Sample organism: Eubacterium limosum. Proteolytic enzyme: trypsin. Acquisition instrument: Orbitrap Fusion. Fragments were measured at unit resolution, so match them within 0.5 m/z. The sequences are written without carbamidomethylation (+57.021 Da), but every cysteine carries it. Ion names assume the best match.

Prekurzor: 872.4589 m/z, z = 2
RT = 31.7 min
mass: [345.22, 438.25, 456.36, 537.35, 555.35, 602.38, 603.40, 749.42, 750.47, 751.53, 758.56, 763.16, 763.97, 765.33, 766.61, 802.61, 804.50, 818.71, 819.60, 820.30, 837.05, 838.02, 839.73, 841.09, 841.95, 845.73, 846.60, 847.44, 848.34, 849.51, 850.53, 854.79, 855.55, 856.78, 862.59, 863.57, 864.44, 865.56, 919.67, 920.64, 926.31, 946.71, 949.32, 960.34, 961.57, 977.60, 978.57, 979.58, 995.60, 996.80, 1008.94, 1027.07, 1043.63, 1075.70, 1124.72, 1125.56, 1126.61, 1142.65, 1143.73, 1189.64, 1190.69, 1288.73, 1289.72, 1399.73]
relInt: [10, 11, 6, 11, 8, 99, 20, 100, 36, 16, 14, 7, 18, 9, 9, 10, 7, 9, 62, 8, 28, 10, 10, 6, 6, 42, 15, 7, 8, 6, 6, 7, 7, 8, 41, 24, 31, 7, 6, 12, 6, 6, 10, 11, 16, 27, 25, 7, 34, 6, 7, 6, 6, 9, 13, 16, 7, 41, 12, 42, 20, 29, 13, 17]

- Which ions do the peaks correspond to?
  345.22,y3
602.38,y5
749.42,y6
862.59,y7
961.57,y8
1075.70,y9
1189.64,y10
1288.73,y11
758.56,y14++
456.36,b5
555.35,b6
995.60,b10
1142.65,b11
1399.73,b13
438.25,b5-H2O
537.35,b6-H2O
977.60,b10-H2O
1124.72,b11-H2O
1125.56,b11-NH3
603.40,y5 iso1
750.47,y6 iso1
1126.61,b11-NH3 iso1
1143.73,b11 iso1
1190.69,y10 iso1
1289.72,y11 iso1

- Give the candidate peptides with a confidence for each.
  #1 EVGGLVNNVIFPCPTK: 99%

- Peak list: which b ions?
  b5, b6, b10, b11 and b13.

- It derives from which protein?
  FAD/NAD(P)-binding oxidoreductase (B2M23_13990, A0AAC9QVW7), residues 231 to 246 (other genes whose proteins hold it: 1).

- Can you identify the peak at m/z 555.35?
  mz=555.35; ion=b6; description=the first 6 residues (EVGGLV), charge 1+

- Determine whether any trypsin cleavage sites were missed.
  It has none.